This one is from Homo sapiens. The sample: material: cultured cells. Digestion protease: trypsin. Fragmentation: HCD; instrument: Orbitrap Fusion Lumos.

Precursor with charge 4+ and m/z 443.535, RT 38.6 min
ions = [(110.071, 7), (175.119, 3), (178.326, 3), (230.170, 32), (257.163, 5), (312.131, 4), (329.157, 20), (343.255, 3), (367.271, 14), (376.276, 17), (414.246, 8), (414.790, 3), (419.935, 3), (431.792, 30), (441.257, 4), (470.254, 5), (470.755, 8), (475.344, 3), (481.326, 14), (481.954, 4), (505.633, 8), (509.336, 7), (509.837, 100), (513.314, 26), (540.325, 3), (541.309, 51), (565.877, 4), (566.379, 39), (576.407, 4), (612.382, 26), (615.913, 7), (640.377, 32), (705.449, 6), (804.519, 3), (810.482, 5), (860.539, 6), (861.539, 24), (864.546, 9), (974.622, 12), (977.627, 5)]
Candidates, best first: {"GRDIVVLGVEK[TMT6plex]K[TMT6plex]": "99%"}
Formula: C74[13C]8H145N19[15N]2O21
Explained intensity: 73%
Bonds covered: 8 of 11
From protein: Proteasome subunit alpha type-7 (PSMA7, O14818)
Residues: 37-48
Precursor neutral mass: 1770.111 Da
Stretches of unproven order: G1-D3, I4-V5
Explained peaks: [(509.837, "y5²⁺"), (541.309, "b5"), (566.379, "y6²⁺"), (640.377, "b6"), (230.170, "intact tag"), (431.792, "y3²⁺"), (612.382, "a6"), (513.314, "a5"), (329.157, "b3"), (376.276, "y1"), (367.271, "y2²⁺"), (481.326, "y4²⁺"), (615.913, "y7²⁺"), (810.482, "b8"), (312.131, "b3-NH3")]